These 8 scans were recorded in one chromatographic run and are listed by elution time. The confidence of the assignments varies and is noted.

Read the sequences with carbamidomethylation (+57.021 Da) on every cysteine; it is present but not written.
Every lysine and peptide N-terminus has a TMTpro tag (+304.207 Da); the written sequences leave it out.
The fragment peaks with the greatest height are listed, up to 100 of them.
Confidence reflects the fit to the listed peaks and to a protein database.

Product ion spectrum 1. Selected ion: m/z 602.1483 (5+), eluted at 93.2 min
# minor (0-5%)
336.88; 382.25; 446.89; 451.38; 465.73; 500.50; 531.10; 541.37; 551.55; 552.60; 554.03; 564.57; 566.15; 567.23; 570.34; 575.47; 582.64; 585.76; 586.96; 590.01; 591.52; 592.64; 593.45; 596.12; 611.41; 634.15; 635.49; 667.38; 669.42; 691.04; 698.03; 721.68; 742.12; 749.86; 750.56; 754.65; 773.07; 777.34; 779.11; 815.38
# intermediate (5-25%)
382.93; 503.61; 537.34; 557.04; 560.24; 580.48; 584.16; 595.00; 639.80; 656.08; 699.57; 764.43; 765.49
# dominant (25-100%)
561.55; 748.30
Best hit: HDDPALTLVAGLTSNKPTDK at M+1 (99%)
Chemical formula: C114[13C]21H224N28[15N]6O41 | Taxon: Homo sapiens
Marked peaks:
  382.93 y4++
  451.38 y1
  566.15 y2
  698.03 b11++
  699.57 y7++
  748.30 b16+++
  764.43 y4
  765.49 y4 M+1

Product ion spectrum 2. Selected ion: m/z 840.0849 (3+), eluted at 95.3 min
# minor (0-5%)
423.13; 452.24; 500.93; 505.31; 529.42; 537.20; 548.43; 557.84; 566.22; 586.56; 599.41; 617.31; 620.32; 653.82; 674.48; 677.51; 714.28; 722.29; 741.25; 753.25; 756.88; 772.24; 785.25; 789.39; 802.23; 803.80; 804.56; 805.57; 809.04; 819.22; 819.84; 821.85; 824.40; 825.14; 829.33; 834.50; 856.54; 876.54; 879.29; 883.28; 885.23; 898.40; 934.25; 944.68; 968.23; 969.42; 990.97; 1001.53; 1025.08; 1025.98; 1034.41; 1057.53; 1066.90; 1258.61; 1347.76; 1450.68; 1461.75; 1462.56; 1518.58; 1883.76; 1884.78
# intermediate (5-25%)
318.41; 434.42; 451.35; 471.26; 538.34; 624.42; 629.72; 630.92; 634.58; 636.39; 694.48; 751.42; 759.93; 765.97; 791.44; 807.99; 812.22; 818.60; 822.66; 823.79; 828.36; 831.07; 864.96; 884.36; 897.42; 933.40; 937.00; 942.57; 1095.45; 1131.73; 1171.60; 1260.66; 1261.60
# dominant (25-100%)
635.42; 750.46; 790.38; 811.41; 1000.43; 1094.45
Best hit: EAN(+0.98)GLPIMESNCFDPSK (98%)
Chemical formula: C96[13C]14H174N22[15N]4O36S2 | Precursor error: -1.9 ppm | Taxon: Homo sapiens
Marked peaks:
  318.41 y3++
  451.35 y1
  452.24 y1 M+1
  505.31 b2
  538.34 y2
  620.32 b3
  629.72 y8++
  630.92 b9++
  635.42 y3
  636.39 y3 M+1
  674.48 b10++
  694.48 y9++
  750.46 y4
  751.42 y4 M+1
  759.93 y10++
  790.38 b5
  791.44 b5 M+1
  811.41 b12++
  864.96 y12++
  897.42 y5
  898.40 y5 M+1
  933.40 b14-H2O++
  942.57 b14++
  990.97 b15++
  1000.43 b7
  1001.53 b7 M+1
  1057.53 y6
  1131.73 b8
  1171.60 y7
  1258.61 y8
  1260.66 b9
  1261.60 b9 M+1
  1347.76 b10
  1461.75 b11
  1462.56 b11 M+1

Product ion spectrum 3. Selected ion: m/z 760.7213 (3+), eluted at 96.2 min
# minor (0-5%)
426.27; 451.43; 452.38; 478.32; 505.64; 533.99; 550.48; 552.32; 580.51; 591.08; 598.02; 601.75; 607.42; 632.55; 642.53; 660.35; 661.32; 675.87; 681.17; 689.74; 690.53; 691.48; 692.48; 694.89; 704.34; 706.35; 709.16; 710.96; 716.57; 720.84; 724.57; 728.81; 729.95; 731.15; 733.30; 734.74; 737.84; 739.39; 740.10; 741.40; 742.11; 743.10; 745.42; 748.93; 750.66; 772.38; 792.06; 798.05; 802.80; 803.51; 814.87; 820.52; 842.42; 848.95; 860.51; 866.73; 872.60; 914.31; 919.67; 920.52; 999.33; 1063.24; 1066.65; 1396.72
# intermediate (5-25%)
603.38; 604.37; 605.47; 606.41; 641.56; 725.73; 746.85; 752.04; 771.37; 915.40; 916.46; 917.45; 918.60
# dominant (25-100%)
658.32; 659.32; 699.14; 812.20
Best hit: SLWEVM(+15.99)QSDLIPEEQR (99%)
Chemical formula: C93[13C]7H159N23[15N]2O33S | Precursor error: -0.3 ppm | Taxon: Homo sapiens
Marked peaks:
  641.56 b8++
  658.32 y5
  659.32 y5 M+1
  691.48 b3
  699.14 b9++
  746.85 b10-H2O++ or b10-NH3++
  771.37 y6
  772.38 y6 M+1
  812.20 b11++
  820.52 b4
  916.46 b13-H2O++ or b13-NH3++
  1066.65 b6

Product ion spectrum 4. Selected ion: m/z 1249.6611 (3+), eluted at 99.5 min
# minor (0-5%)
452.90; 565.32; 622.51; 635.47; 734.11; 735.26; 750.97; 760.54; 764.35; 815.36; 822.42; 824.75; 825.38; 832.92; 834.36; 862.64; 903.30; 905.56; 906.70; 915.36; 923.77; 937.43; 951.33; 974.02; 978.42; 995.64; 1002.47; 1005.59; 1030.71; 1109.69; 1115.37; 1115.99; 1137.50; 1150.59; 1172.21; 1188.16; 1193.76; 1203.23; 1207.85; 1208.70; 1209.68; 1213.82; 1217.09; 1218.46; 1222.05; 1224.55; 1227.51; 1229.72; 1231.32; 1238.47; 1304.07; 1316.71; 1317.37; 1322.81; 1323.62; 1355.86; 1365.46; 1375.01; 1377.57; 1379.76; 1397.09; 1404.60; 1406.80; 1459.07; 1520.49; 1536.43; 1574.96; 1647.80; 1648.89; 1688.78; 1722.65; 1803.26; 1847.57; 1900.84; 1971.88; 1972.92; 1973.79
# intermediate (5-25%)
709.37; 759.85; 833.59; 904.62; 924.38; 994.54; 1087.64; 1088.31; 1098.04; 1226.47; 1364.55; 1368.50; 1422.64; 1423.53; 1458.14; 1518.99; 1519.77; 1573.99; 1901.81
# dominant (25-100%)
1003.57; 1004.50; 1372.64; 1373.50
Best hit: SNEVVAVPTN(+0.98)GTVNNVAQEPVNTLGDISGNK (90%)
Chemical formula: C147[13C]14H266N40[15N]4O57 | Precursor error: -0.1 ppm | Taxon: Homo sapiens
Marked peaks:
  635.47 b3
  709.37 y4
  759.85 y12++
  822.42 y5
  833.59 b5
  904.62 b6
  905.56 b6 M+1
  924.38 y15++
  994.54 y7
  995.64 y7 M+1
  1003.57 b7
  1004.50 b7 M+1
  1030.71 y17++
  1087.64 y18++
  1316.71 b10
  1322.81 y10
  1323.62 y10 M+1
  1364.55 y24-NH3++
  1372.64 y24++
  1422.64 y25++
  1458.14 y26++
  1518.99 y12
  1519.77 b27++
  1573.99 b13
  1574.96 b13 M+1
  1647.80 y13
  1648.89 b30++

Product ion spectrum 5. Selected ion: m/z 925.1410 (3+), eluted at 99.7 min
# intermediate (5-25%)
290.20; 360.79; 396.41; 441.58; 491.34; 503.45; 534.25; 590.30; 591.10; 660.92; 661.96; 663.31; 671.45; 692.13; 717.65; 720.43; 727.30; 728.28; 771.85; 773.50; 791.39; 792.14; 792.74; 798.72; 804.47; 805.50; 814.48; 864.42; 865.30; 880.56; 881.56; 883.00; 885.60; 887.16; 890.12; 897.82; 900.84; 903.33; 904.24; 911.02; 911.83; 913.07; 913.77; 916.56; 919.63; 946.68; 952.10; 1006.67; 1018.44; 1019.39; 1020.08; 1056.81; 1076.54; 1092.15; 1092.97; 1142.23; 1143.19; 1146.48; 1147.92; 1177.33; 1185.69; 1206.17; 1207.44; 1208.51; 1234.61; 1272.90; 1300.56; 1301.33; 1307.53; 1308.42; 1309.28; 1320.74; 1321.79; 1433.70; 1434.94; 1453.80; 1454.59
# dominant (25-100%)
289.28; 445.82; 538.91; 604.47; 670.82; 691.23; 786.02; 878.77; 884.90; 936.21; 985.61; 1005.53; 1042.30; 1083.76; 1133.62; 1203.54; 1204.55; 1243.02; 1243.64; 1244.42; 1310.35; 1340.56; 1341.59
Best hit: GTAEGAVDAMLLHGQDVITVSN(+0.98)GGR (98%)
Chemical formula: C110[13C]7H194N32[15N]2O41S | Precursor error: -0.9 ppm | Taxon: Homo sapiens
Marked peaks:
  289.28 y3
  445.82 b7++
  491.34 y5
  534.25 b3
  538.91 b9++
  590.30 y6
  591.10 y6 M+1
  663.31 b4
  670.82 y13++
  691.23 y7
  692.13 y7 M+1
  717.65 b12++
  720.43 b5
  727.30 y14++
  786.02 b13++
  791.39 b6
  804.47 y8
  805.50 y8 M+1
  814.48 b14++
  878.77 b15++
  884.90 y17++
  903.33 y9
  936.21 b16++
  985.61 b17++
  1005.53 b8
  1006.67 b8 M+1
  1018.44 y10
  1019.39 y10 M+1
  1042.30 b18++
  1076.54 b9
  1083.76 b19-H2O++
  1142.23 b20++
  1146.48 y11
  1185.69 b21++
  1203.54 y12
  1204.55 y12 M+1
  1207.44 b10
  1208.51 b10 M+1
  1243.02 b22++
  1320.74 b11
  1321.79 b11 M+1
  1340.56 y13
  1433.70 b12
  1453.80 y14

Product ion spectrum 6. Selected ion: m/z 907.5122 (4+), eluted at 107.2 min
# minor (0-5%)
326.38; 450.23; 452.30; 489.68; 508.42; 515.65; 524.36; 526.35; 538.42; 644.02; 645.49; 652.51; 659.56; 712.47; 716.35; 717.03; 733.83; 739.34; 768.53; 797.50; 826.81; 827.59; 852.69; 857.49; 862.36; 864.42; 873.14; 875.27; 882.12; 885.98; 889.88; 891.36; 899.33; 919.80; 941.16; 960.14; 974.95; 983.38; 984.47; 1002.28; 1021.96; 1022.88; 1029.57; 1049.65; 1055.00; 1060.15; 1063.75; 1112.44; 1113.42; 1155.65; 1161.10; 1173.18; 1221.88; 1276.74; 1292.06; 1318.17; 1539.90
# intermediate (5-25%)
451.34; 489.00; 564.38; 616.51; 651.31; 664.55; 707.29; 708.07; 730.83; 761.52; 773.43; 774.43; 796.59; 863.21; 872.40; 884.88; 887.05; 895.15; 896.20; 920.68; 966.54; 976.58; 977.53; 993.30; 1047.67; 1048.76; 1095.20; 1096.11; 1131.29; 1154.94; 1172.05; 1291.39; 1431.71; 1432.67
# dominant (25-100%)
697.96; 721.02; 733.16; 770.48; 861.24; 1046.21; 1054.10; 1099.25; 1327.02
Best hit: LVQN(+0.98)GTEPSSLPFLDPNARPLVPEVSIK (60%); LVQNGTEPSSLPFLDPN(+0.98)ARPLVPEVSIK (30%)
The site of the modification is ambiguous.
Taxon: Homo sapiens
Marked peaks under the best match:
  451.34 y1
  452.30 y1 M+1
  564.38 y2
  645.49 b3
  651.31 y3
  733.16 y17+++
  770.48 y18+++
  861.24 y21+++
  976.58 y6
  977.53 y6 M+1
  1029.57 b7-H2O
  1047.67 b7
  1048.76 b7 M+1
  1172.05 b19++
  1276.74 b21++
  1431.71 b11

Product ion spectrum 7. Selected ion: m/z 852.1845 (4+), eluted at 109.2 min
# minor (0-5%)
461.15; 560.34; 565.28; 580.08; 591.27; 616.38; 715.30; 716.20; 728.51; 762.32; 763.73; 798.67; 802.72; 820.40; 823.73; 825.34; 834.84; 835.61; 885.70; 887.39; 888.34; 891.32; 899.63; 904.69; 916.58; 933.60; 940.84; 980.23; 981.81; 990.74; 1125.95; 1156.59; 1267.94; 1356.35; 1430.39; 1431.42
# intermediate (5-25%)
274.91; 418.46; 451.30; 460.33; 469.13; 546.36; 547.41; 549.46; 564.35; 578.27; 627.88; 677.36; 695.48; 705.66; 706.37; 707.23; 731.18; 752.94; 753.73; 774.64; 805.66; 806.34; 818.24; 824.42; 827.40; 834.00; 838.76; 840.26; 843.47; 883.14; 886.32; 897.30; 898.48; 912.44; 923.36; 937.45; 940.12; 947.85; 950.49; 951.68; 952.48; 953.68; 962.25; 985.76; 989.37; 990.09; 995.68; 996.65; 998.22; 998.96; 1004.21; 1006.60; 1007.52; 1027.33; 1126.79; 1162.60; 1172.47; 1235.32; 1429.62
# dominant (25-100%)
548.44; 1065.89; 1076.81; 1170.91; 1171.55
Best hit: IFDGSLQPQDVMCSIGVVDQGCFPK (99%)
Chemical formula: C137[13C]14H239N33[15N]4O45S3 | Precursor error: +0.7 ppm | Taxon: Homo sapiens
Marked peaks:
  274.91 y2++
  451.30 y1
  547.41 b2-H2O
  548.44 y2
  549.46 y2 M+1
  578.27 y7++
  627.88 y8++
  695.48 y3
  752.94 b11++
  806.34 y12++ or b5-H2O
  818.24 b12++
  824.42 b5
  825.34 b5 M+1
  898.48 b13++
  912.44 y5
  937.45 b6
  951.68 y14++
  1076.81 b17++
  1171.55 y18++
  1235.32 y19++

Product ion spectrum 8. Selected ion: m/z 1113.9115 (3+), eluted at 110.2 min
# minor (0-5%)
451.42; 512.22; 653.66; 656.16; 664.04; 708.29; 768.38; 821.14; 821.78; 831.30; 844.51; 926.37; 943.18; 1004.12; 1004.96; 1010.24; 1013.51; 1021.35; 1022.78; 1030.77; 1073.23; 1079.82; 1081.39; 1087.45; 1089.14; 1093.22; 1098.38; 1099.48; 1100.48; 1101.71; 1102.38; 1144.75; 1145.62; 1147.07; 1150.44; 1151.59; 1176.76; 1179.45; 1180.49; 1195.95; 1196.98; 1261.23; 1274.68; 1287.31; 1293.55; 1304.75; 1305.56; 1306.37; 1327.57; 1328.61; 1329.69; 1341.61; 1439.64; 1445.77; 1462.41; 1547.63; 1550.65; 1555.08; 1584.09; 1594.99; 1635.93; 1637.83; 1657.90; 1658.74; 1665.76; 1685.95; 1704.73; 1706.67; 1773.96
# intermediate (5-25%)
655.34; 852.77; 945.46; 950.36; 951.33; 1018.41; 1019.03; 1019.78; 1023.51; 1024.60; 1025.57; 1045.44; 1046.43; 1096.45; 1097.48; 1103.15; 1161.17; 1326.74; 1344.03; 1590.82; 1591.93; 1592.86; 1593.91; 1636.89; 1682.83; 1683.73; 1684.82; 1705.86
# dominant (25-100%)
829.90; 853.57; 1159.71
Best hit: no confident match

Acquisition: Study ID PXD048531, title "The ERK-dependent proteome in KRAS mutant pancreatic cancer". This one is from Homo sapiens. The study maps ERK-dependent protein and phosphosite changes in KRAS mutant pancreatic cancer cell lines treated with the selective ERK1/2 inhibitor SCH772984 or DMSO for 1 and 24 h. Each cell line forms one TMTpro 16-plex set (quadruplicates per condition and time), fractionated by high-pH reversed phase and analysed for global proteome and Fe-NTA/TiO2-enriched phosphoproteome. Urea lysis, reduction/alkylation, LysC/trypsin digestion, TMTpro 16-plex labelling, high-pH RP fractionation (24 proteome fractions; Fe-NTA then TiO2 phosphoenrichment), nanoLC C18 120 min on Orbitrap Fusion Lumos, SPS-MS3 for proteome, HCD MS2 for phosphoproteome. The sample: material: cultured cells; health: pancreatic ductal adenocarcinoma (KRAS mutant); extract: total peptides (global proteome); multiplexed conditions: SCH772984 1 uM vs vehicle (DMSO), 1 h and 24 h; fraction: 15. The digest was prepared with trypsin. Note that the data were acquired on Orbitrap Fusion Lumos with CID fragmentation. Fragment m/z values are accurate only to about 0.5.